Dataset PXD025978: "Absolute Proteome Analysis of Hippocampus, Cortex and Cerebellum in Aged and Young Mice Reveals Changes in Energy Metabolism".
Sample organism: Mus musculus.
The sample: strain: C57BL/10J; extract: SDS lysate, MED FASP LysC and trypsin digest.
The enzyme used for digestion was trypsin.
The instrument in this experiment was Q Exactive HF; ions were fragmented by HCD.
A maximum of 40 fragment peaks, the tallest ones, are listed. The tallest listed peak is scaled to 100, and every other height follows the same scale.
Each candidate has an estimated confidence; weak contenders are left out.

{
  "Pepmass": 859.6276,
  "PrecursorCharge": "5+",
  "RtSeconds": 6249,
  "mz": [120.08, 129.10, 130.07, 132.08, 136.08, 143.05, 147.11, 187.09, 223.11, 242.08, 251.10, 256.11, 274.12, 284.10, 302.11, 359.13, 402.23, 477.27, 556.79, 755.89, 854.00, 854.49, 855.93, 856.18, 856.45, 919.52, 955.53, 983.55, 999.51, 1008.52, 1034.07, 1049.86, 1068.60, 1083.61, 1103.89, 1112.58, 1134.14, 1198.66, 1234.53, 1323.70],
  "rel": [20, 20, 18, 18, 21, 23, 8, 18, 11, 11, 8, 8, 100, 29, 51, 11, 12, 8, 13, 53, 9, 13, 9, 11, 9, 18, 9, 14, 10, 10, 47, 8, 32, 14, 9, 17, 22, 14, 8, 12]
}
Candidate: DWGSSSGSQGREDSVLSYETVTQMEVHYARPIIILGPTK
Probability: 0.90
Runners-up: nothing close
Mods: none | Elemental formula: C187H293N51O63S | Theoretical neutral mass: 4293.1012 Da | Precursor mass error: +0.1 ppm | Bonds covered: 12 of 38 | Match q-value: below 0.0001 | Protein's organism: Mus musculus
Ions assigned:
y1-18: 129.10
Y immonium: 136.08
y1: 147.11
internal SY-28: 223.11
internal SY: 251.10
a2: 274.12
b2-18: 284.10
b2: 302.11
b3: 359.13
y4: 402.23
y15^2+: 854.00
y16^2+: 919.52
y17^2+: 983.55
y18^2+: 1034.07
y19^2+: 1083.61
y20^2+: 1134.14
y21^2+: 1198.66
y23^2+: 1323.70